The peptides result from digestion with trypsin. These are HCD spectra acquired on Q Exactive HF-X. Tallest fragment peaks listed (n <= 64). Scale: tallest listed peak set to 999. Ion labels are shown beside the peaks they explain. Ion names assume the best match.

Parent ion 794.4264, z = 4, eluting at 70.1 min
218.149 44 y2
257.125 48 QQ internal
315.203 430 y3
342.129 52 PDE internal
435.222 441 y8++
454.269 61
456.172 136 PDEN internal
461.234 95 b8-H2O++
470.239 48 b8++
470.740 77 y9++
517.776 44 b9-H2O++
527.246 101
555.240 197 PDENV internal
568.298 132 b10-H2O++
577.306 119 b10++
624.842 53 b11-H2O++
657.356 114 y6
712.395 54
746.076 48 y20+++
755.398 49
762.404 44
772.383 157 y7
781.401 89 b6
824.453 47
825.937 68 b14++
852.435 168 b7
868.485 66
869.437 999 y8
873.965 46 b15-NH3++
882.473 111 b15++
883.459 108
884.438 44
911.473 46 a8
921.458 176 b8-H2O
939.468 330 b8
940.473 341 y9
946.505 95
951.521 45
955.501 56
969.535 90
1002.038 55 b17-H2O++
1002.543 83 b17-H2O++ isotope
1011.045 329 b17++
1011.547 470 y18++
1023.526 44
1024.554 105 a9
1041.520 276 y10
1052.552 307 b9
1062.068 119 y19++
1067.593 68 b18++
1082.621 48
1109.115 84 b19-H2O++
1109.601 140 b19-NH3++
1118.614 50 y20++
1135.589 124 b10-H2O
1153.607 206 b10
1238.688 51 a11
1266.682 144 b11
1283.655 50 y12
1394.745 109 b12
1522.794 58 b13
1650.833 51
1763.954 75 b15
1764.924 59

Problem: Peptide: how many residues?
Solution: It has 28 residues.

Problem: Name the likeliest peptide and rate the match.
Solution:
* VFRTYNASITLQQQLKELTAPDENVPAK: 99%

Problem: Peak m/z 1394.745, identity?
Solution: For m/z 1394.745, the assignment is b12: the first 12 residues (VFRTYNASITLQ), charge 1+.

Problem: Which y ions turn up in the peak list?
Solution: y2, y3, y6, y7, y8, y9, y10, y12, y18, y19 and y20.